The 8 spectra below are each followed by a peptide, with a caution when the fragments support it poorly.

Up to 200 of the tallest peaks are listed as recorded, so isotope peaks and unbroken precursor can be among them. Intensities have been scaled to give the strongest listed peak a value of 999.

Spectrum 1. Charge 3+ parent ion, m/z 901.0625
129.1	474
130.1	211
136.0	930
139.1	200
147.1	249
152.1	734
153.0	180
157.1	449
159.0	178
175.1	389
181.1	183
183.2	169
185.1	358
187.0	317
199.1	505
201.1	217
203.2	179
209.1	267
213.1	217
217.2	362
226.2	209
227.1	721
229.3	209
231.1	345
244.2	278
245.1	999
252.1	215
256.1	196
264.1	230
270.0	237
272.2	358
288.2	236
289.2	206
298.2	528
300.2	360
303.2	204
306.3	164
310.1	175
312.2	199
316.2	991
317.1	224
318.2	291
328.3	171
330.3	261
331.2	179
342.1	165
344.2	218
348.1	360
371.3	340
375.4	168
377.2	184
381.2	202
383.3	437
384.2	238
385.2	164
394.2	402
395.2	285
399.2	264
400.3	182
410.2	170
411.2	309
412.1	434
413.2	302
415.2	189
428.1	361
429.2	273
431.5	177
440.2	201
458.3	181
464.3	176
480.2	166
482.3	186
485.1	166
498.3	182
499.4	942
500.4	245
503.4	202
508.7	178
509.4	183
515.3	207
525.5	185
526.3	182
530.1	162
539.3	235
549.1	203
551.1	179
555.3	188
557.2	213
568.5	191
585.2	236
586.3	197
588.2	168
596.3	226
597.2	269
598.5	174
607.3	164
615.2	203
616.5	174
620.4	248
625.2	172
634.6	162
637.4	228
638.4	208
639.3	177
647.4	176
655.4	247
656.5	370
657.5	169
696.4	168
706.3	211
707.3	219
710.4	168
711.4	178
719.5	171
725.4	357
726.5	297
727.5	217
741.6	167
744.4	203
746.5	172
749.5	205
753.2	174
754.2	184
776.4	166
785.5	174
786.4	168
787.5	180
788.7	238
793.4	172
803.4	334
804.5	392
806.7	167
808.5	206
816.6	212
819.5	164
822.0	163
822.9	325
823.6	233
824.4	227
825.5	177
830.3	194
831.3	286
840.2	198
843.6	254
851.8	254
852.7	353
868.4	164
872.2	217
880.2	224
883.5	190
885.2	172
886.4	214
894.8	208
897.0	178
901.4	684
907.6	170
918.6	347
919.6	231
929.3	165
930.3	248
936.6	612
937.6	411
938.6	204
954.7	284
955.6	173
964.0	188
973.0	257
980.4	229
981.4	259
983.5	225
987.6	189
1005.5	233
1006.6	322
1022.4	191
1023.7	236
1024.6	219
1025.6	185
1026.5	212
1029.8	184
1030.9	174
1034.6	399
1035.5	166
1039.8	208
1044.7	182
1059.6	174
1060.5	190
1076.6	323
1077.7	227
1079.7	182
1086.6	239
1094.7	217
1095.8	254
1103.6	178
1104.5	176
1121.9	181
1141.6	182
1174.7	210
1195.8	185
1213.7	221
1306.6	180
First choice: EDALDDSVSSSSVHAS(+79.97)PLASS(+79.97)PVRK, leaning; or EDALDDSVSSSSVHAS(+79.97)PLAS(+79.97)SPVRK, doubtful
The fragments leave the site open.
Protein's organism: Mus musculus
Labelled peaks, assuming the first:
129.1 y1-H2O
147.1 y1
217.2 a2
227.1 b2-H2O
245.1 b2
288.2 a3
316.2 b3
411.2 b4-H2O
499.4 y4
500.4 y4 13C
597.2 b12 2+
655.4 y6-H3PO4
656.5 y12-H3PO4 2+
824.4 y7
852.7 b24 3+
936.6 y9-H3PO4
1034.6 y9
1035.5 y9 13C
1079.7 y20 2+
1103.6 y10-H3PO4
1174.7 y11-H3PO4

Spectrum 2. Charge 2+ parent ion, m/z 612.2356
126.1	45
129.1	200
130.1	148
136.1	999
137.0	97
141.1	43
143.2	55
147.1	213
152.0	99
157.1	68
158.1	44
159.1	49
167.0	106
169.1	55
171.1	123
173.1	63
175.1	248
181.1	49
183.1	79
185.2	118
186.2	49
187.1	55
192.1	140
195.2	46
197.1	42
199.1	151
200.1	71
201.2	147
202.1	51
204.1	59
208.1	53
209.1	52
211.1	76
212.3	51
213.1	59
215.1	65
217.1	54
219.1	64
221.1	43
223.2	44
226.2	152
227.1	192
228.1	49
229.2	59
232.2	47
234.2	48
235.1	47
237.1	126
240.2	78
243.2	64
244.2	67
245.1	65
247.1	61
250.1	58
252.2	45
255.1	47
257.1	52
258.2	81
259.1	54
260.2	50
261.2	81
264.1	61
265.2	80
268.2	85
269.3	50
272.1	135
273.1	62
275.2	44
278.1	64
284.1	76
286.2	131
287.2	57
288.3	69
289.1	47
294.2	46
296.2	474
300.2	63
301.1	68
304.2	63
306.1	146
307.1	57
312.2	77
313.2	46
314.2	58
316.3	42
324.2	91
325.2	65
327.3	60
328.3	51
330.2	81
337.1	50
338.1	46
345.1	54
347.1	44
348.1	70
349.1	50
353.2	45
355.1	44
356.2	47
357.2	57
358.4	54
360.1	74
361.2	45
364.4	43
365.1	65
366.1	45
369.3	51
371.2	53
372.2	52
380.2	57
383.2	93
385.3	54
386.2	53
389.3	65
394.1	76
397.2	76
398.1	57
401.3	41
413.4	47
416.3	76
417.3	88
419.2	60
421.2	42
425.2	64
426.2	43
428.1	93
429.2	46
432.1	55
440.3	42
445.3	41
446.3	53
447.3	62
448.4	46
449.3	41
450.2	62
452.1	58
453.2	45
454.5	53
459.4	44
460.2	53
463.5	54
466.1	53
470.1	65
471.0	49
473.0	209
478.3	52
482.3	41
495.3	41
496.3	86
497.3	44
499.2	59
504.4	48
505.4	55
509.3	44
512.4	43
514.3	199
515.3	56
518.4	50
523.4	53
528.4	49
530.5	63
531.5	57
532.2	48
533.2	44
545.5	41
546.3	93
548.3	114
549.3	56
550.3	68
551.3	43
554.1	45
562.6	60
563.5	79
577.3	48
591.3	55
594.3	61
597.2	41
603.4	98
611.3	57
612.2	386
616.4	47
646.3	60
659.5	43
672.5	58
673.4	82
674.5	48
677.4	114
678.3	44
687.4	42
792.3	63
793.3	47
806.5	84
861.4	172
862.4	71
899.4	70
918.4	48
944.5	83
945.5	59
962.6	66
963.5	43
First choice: YTS(+79.97)DEMLER, fairly confident; or YT(+79.97)SDEMLER, doubtful
The fragments leave the site open.
Matched intensity: 9%; Protein's organism: Mus musculus
Labelled peaks, assuming the first:
175.1 y1
237.1 a2
265.2 b2
286.2 y2-H2O
304.2 y2
417.3 y3
432.1 b3
548.3 y4
603.4 precursor-H2O 2+
677.4 y5
678.3 y5 13C
861.4 y7-H3PO4
862.4 y7-H3PO4 13C

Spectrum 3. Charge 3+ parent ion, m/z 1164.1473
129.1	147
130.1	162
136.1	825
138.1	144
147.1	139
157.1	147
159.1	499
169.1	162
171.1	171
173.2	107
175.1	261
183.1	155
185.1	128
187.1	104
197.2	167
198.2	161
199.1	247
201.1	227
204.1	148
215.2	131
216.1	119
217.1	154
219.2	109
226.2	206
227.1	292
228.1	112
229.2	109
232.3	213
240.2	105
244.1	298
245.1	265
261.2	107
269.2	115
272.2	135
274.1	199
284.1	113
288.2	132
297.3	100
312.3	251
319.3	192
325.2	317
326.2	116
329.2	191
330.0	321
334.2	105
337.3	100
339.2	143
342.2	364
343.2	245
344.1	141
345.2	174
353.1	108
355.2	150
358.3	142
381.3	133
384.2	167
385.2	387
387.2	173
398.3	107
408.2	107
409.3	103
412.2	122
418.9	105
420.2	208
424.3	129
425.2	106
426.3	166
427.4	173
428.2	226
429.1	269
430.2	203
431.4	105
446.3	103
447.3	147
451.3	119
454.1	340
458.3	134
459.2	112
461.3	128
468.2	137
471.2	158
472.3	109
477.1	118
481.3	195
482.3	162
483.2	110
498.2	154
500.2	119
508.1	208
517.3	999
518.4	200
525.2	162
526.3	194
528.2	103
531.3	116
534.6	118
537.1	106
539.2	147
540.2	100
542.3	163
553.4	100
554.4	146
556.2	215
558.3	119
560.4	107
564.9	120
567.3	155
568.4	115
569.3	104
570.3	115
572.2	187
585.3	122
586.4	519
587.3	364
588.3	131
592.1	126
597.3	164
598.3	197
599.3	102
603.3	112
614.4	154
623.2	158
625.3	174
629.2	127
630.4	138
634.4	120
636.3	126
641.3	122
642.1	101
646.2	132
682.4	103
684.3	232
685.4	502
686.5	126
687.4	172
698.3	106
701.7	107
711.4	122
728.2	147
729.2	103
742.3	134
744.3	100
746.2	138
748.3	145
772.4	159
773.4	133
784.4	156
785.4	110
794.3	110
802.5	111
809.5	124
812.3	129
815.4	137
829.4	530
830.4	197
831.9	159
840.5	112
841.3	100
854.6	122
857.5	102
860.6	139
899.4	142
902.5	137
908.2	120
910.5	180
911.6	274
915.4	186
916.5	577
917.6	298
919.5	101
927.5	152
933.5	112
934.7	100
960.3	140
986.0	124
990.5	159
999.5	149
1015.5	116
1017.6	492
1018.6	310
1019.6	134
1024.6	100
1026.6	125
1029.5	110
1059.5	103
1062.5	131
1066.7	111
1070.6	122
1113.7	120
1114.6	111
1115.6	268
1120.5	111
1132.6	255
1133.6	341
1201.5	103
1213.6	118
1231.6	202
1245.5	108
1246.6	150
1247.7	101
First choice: LLDMSSSQQDLS(+79.97)SWSSADELDTSGSVS(+79.97)PTSGR, doubtful; or LLDMSSSQQDLSS(+79.97)WSSADELDTSGSVS(+79.97)PTSGR, doubtful; or LLDMSSSQQDLSSWSS(+79.97)ADELDTSGSVS(+79.97)PTSGR, doubtful; or LLDMSSSQQDLSSWS(+79.97)SADELDTSGSVS(+79.97)PTSGR, doubtful
The fragments leave the site open.
Labelled peaks, assuming the first:
159.1 imm(W)
175.1 y1
227.1 b2
232.3 y2
319.3 y3
342.2 b3
420.2 y4
517.3 y5
518.4 y5 13C
586.4 y6-H3PO4
684.3 y6
685.4 y7-H3PO4
686.5 y7-H3PO4 13C
772.4 y8-H3PO4
829.4 y9-H3PO4
830.4 y9-H3PO4 13C
916.5 y10-H3PO4
917.6 y10-H3PO4 13C
927.5 y9
990.5 b9
1017.6 y11-H3PO4
1018.6 y11-H3PO4 13C
1115.6 y11

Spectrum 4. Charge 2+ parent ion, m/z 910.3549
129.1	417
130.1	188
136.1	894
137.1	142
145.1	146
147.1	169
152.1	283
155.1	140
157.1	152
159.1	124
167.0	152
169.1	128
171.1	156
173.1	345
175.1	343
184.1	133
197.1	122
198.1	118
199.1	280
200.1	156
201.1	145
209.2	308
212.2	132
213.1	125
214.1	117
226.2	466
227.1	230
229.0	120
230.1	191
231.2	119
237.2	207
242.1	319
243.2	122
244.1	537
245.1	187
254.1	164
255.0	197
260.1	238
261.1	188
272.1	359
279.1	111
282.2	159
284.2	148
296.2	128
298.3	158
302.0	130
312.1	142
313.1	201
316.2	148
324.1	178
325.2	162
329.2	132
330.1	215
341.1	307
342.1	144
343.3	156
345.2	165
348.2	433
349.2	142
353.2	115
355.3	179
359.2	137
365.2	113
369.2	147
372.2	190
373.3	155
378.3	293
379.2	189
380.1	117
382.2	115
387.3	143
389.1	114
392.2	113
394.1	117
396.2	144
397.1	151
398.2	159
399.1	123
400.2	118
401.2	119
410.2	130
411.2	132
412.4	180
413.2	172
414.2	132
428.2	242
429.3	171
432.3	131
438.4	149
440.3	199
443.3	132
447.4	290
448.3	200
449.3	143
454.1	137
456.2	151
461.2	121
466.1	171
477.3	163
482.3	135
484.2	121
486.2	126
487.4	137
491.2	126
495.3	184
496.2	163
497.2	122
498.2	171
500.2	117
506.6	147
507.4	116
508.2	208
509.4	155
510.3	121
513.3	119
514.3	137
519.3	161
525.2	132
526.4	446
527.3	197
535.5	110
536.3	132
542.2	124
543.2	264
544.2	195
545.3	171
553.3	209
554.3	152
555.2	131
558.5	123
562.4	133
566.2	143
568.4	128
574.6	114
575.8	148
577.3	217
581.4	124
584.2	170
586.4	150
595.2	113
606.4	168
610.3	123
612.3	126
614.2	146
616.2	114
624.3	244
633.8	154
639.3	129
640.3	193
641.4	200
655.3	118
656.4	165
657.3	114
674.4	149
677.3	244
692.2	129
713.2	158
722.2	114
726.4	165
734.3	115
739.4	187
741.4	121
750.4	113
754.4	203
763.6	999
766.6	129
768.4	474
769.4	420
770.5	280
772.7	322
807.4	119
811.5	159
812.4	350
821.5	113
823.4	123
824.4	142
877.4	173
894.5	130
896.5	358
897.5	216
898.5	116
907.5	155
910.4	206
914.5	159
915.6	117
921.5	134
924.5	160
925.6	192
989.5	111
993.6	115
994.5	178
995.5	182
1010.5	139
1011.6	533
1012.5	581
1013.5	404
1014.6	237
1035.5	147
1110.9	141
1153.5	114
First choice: none found

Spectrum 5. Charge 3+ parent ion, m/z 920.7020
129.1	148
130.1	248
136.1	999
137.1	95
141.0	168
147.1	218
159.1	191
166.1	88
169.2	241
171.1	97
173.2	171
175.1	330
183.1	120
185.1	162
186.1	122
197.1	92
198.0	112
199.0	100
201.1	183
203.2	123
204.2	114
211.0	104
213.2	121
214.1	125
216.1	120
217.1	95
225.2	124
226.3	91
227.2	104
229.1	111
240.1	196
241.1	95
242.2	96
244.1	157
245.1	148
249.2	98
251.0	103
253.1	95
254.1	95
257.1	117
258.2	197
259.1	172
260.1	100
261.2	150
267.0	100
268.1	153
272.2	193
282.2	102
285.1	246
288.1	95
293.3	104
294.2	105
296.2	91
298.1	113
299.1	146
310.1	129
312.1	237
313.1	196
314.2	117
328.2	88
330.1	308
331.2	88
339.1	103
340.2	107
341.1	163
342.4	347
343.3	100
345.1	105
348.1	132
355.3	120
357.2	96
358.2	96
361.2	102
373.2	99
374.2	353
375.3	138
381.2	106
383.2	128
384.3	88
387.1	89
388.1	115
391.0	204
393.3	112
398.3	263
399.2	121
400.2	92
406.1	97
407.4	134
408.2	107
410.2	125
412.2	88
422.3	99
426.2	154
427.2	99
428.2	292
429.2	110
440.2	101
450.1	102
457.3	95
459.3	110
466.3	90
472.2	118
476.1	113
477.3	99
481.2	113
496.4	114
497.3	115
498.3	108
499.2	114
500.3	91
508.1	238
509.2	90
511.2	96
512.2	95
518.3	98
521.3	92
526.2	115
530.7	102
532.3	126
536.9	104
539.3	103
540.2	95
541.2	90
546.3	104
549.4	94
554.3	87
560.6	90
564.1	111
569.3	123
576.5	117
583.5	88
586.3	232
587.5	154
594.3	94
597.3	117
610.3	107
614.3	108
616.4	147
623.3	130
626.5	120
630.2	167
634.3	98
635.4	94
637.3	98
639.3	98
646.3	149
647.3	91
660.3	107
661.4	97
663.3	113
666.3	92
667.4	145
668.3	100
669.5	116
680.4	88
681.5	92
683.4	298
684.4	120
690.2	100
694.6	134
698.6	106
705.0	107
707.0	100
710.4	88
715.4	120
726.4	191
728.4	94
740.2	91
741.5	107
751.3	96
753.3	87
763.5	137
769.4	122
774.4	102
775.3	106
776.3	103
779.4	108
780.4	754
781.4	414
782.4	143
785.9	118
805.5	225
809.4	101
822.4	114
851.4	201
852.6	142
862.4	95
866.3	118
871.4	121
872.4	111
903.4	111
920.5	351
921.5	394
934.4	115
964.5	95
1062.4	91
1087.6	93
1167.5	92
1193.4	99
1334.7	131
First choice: WESHGES(+79.97)SS(+79.97)ELDEYLAPPPDAQR, doubtful; or WESHGES(+79.97)S(+79.97)SELDEYLAPPPDAQR, doubtful; or WESHGESS(+79.97)S(+79.97)ELDEYLAPPPDAQR, doubtful; or WES(+79.97)HGESSS(+79.97)ELDEYLAPPPDAQR, doubtful
The fragments leave the site open.
Labelled peaks, assuming the first:
136.1 imm(Y)
175.1 y1
288.1 a2
298.1 b2-H2O
342.4 y6 2+
374.2 y3
586.3 y5
597.3 b5
683.4 y6
684.4 y6 13C
726.4 b6
780.4 y7
781.4 y7 13C
851.4 y8
852.6 y8 13C
934.4 y16 2+
964.5 y9

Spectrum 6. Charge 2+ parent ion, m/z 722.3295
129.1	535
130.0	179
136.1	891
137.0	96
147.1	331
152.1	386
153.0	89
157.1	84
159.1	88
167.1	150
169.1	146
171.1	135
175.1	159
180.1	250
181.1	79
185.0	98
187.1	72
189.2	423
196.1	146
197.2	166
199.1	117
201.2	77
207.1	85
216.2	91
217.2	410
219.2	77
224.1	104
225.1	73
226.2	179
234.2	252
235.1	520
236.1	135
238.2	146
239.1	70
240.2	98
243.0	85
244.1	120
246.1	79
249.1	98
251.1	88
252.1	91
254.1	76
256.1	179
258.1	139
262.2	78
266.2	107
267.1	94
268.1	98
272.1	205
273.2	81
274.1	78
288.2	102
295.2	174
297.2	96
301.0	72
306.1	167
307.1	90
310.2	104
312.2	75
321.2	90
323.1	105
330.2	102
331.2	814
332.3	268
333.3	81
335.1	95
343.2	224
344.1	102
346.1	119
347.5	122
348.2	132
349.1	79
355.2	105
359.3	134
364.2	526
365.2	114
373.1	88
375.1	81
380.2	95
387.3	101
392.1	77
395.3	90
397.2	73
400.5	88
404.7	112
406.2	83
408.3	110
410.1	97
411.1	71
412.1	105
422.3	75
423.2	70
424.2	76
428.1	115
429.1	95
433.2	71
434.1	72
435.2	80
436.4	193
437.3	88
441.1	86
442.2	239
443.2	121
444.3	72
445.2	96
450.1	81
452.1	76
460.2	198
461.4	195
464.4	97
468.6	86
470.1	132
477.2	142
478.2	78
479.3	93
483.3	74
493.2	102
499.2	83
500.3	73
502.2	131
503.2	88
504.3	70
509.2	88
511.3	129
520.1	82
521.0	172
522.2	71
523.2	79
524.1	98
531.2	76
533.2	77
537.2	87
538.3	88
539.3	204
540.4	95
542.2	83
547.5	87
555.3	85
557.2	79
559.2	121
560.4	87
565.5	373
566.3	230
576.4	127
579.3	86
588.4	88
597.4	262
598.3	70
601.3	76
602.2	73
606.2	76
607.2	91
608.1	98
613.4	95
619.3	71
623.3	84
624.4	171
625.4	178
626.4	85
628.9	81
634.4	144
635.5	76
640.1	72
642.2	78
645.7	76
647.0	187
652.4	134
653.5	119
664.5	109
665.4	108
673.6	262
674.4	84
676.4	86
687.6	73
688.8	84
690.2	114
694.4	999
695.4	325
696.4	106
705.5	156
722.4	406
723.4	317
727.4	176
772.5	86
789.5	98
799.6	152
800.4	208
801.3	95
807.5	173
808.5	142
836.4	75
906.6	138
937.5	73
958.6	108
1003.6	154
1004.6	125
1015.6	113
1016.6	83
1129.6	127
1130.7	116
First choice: SEGS(+79.97)PVLPHEPSK, confident
Matched intensity: 23%; Protein's organism: Mus musculus
Labelled peaks:
129.1 y1-H2O
147.1 y1
189.2 a2
216.2 y2-H2O
217.2 b2
234.2 y2
246.1 a3
331.2 y3
343.2 b4-H3PO4
441.1 b4
539.3 b6-H3PO4
540.4 b6-H3PO4 13C
565.5 y11-H3PO4 2+
597.4 y5
598.3 y5 13C
619.3 b6-H2O
652.4 b7-H3PO4
694.4 y6
695.4 y6 13C
807.5 y7
906.6 y8
1003.6 y9
1004.6 y9 13C
1129.6 y11-H3PO4

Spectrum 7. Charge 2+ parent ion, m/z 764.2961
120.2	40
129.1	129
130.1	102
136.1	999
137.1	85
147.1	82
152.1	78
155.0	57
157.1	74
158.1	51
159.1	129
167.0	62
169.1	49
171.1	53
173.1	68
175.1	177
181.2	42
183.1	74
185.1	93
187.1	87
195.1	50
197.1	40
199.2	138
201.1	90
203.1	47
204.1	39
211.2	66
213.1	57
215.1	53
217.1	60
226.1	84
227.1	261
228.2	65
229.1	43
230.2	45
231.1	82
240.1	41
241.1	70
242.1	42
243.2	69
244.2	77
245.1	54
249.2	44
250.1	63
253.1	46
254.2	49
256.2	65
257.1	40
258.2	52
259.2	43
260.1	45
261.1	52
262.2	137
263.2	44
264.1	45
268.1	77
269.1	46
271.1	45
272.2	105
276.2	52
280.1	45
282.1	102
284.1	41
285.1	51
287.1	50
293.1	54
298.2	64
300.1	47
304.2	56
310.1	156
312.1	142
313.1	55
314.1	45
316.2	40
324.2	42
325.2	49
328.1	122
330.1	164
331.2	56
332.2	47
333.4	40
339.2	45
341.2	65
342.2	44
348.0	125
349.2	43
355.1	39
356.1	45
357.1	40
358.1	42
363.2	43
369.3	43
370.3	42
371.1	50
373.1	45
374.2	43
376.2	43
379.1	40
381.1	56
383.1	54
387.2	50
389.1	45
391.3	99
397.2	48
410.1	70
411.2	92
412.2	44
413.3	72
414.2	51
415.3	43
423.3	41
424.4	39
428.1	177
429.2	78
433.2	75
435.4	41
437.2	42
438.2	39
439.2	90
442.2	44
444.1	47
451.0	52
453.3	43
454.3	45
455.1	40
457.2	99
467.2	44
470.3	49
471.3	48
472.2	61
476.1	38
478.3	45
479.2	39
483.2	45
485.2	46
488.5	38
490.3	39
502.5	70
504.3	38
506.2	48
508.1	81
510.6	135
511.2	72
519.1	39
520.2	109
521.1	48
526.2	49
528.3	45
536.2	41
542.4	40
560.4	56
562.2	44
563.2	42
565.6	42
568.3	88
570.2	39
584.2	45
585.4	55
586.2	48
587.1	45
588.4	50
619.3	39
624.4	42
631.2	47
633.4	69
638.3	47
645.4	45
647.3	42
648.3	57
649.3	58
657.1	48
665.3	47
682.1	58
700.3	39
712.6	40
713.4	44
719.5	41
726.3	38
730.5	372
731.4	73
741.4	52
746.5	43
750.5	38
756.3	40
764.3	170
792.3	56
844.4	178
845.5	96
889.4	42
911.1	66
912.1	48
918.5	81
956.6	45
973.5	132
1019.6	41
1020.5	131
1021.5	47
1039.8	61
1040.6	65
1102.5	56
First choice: (+42.01)-S(+79.97)DTEENPLEESR, tentative; or (+42.01)-SDT(+79.97)EENPLEESR, tentative
The fragments leave the site open.
Protein's organism: Mus musculus
Labelled peaks, assuming the first:
175.1 y1
227.1 b2-H3PO4
262.2 y2
328.1 b3-H3PO4
391.3 y3
457.2 b4-H3PO4
520.2 y4
521.1 y4 13C
586.2 b5-H3PO4
633.4 y5
700.3 b6-H3PO4
730.5 y6
731.4 y6 13C
844.4 y7
845.5 y7 13C
973.5 y8
1102.5 y9

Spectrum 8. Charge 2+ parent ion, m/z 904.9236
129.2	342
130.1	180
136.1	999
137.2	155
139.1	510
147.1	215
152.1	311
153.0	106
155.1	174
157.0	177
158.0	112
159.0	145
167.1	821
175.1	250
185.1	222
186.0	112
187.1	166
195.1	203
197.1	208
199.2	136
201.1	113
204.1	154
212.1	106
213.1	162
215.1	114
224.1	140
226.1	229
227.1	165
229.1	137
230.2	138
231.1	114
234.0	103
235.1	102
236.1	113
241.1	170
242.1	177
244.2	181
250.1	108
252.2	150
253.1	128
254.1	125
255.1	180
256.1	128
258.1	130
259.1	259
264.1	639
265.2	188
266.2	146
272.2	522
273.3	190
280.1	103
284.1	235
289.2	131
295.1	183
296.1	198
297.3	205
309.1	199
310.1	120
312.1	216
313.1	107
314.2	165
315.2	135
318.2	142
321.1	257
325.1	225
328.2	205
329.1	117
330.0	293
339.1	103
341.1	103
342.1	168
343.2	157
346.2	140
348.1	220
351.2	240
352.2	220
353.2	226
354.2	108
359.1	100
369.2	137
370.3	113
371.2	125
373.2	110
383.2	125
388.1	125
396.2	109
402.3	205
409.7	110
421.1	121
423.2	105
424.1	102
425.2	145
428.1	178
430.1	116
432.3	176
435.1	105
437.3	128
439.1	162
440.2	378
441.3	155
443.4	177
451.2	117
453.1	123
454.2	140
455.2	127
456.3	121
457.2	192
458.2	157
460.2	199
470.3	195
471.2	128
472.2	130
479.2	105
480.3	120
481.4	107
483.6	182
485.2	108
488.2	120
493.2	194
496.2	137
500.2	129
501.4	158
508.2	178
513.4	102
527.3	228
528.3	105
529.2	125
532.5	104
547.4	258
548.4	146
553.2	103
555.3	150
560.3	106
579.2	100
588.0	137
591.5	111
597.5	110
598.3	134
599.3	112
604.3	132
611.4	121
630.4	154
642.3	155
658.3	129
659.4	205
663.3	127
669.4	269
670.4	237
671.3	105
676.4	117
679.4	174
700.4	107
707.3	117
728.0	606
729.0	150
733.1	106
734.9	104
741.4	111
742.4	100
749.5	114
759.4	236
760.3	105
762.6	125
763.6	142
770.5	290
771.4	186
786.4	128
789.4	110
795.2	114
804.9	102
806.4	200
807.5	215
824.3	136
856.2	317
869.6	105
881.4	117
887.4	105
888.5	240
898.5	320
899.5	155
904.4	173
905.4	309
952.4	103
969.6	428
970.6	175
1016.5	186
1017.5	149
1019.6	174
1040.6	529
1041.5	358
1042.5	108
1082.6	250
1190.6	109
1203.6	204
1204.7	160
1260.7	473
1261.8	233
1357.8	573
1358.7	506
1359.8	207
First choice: unassigned

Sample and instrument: Material from Mus musculus was analysed. Spectra were acquired on Orbitrap Fusion Lumos. Fragment m/z values are accurate only to about 0.5.